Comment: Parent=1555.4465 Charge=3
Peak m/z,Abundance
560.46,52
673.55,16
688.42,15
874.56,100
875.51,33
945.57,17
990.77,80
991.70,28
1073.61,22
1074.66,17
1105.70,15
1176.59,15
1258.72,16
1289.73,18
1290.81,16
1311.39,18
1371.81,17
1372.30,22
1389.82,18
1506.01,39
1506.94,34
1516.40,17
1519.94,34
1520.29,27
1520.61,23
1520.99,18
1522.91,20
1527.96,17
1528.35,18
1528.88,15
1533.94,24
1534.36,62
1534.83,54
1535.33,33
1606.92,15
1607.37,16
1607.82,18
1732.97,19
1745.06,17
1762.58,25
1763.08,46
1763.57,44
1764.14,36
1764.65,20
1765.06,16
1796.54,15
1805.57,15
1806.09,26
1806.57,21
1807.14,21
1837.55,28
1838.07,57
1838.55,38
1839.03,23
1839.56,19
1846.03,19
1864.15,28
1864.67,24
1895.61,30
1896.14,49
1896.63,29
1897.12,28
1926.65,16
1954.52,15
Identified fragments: b6 874.56; y7 990.77; b32^2 1838.07; y3 560.46; y33^2 1896.14; b6 13C 875.51; y7 13C 991.70; b24^2 1372.30; b9 1073.61; b16 1846.03; b15 1732.97; y10 1289.73; b30^2 or y14-NH3 1745.06; b7 945.57; b9 13C 1074.66; y10 13C 1290.81; y4 673.55; y8 1105.70; y30^2 1796.54; b4 688.42; y9 1176.59
Matches:
1) (tmt)-EEAEADAGASVC(cam)SLLLAQ(deam)SEVRPEC(cam)LLM(ox)VLAN(deam)STELPSK(tmt) (45%)
2) (tmt)-EEAEADAGASVC(cam)SLLLAQSEVRPEC(cam)LLM(ox)VLAN(deam)STELPSK(tmt) with an M+1 precursor (20%)
3) none of these (35%)
The 1 Da shift has two readings: isotope or deamidation.
Precursor neutral mass: 4663.318 Da

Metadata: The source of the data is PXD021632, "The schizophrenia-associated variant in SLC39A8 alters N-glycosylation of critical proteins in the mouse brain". Cortex lysed in SDS, S-trap tryptic digestion, N-glycopeptide enrichment by HILIC and multi-lectin (ConA, WGA, RCA120), PNGase F deglycosylation, TMT 10-plex labelling, high-pH fractionation into 15 fractions, Orbitrap Fusion Lumos LC-MS/MS. The sample was digested using trypsin. The instrument in this experiment was Orbitrap Fusion Lumos; ions were fragmented by CID. MS2 resolution: low (0.5 m/z tolerance).